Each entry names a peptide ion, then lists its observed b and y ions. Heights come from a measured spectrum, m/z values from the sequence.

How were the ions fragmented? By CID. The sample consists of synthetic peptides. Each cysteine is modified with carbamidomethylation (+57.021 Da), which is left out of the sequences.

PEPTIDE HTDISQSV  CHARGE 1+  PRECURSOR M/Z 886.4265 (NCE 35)
1. 333.177;3 (y3+)
2. 354.141;34 (b3+)
3. 420.209;6 (y4+)
4. 467.225;79 (b4+)
5. 533.293;6 (y5+)
6. 554.257;38 (b5+)
7. 648.320;9 (y6+)
8. 682.315;100 (b6+)
9. 749.368;11 (y7+)
10. 769.348;97 (b7+)

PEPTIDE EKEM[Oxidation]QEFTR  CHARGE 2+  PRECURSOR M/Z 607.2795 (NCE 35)
1. 276.167;33 (y2+)
2. 387.187;67 (b3+)
3. 423.235;83 (y3+)
4. 542.758;33 (y8++)
5. 552.278;50 (y4+)
6. 680.336;33 (y5+)
7. 827.372;50 (y6+)
8. 956.414;100 (y7+)

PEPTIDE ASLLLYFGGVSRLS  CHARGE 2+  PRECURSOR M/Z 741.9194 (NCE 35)
1. 219.134;1 (y2+)
2. 375.235;4 (y3+)
3. 385.245;4 (b4+)
4. 411.727;3 (y8++)
5. 462.267;10 (y4+)
6. 498.329;7 (b5+)
7. 549.801;7 (y10++)
8. 561.336;3 (y5+)
9. 606.343;13 (y11++)
10. 618.357;8 (y6+)
11. 632.856;40 (b12++)
12. 661.392;49 (b6+)
13. 662.885;18 (y12++)
14. 675.378;23 (y7+)
15. 689.398;100 (b13++)
16. 706.401;9 (y13++)
17. 808.460;4 (b7+)
18. 822.447;7 (y8+)
19. 865.482;4 (b8+)
20. 922.503;4 (b9+)
21. 985.510;7 (y9+)
22. 1021.572;13 (b10+)
23. 1098.594;3 (y10+)
24. 1108.604;4 (b11+)
25. 1211.678;2 (y11+)
26. 1264.705;11 (b12+)

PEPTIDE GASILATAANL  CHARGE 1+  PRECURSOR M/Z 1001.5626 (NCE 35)
1. 489.267;10 (y5+)
2. 513.303;12 (b6+)
3. 560.304;22 (y6+)
4. 614.351;16 (b7+)
5. 673.388;14 (y7+)
6. 685.388;54 (b8+)
7. 756.425;76 (b9+)
8. 786.472;6 (y8+)
9. 870.468;100 (b10+)
10. 873.504;10 (y9+)
11. 944.541;8 (y10+)

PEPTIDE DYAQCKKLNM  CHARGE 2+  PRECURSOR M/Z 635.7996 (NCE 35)
1. 264.101;6 (y2+)
2. 279.098;15 (b2+)
3. 350.135;8 (b3+)
4. 377.185;3 (y3+)
5. 461.236;6 (y7++)
6. 478.193;3 (b4+)
7. 496.754;37 (y8++)
8. 504.253;11 (b8++)
9. 505.280;12 (y4+)
10. 561.274;11 (b9++)
11. 578.286;100 (y9++)
12. 638.224;2 (b5+)
13. 766.319;2 (b6+)
14. 793.406;20 (y6+)
15. 894.414;11 (b7+)
16. 921.464;7 (y7+)
17. 992.502;8 (y8+)
18. 1007.498;17 (b8+)

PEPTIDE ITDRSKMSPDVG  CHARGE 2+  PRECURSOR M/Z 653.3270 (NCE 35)
1. 215.139;1 (b2+)
2. 387.187;12 (y4+)
3. 410.697;2 (y8++)
4. 460.237;2 (b8++)
5. 474.219;8 (y5+)
6. 488.748;3 (y9++)
7. 508.763;6 (b9++)
8. 546.261;4 (y10++)
9. 566.277;100 (b10++)
10. 573.299;3 (b5+)
11. 596.785;4 (y11++)
12. 605.260;1 (y6+)
13. 615.811;51 (b11++)
14. 733.355;2 (y7+)
15. 832.435;15 (b7+)
16. 919.467;17 (b8+)
17. 1131.546;1 (b10+)

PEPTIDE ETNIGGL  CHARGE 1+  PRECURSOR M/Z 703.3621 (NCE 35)
1. 231.098;3 (b2+)
2. 246.145;2 (y3+)
3. 345.140;37 (b3+)
4. 359.229;16 (y4+)
5. 458.225;100 (b4+)
6. 473.272;27 (y5+)
7. 515.246;46 (b5+)
8. 572.267;42 (b6+)
9. 574.320;4 (y6+)